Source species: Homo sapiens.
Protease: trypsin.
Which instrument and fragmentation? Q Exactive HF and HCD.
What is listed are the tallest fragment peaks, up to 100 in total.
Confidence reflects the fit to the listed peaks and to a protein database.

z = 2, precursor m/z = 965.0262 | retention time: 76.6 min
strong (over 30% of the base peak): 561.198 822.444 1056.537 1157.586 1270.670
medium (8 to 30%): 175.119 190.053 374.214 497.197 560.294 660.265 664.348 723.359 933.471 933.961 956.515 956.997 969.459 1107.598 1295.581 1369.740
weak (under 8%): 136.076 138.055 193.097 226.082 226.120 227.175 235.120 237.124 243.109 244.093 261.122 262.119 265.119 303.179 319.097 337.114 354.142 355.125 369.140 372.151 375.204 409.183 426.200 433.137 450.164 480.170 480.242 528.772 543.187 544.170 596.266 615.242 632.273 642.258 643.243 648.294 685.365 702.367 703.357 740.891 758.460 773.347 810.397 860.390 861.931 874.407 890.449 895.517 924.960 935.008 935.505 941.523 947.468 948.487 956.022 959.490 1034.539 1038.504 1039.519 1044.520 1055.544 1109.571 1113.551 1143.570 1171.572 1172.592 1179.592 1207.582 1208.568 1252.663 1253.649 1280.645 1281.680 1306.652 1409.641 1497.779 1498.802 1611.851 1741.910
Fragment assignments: [(822.444, "y8"), (1107.598, "b9"), (664.348, "y12++"), (956.515, "p-NH3++"), (175.119, "y1"), (956.022, "p-H2O++"), (1171.572, "y11"), (1034.539, "y10"), (702.367, "b13-H2O++"), (758.460, "b6"), (227.175, "b2"), (895.517, "b7")]
Leading candidate: LLLFDRHPDGVASVSFR
ID confidence: 90%
Alternatives: nothing close
Elemental formula: C88H137N25O24; Explained intensity: 18%; Backbone bonds with an ion: 6 of 16; From protein: 17S U2 SnRNP complex component HTATSF1 (HTATSF1, O43719); Taxon: Homo sapiens; Stretches of unproven order: L3-D5, P8-D9, G10-F16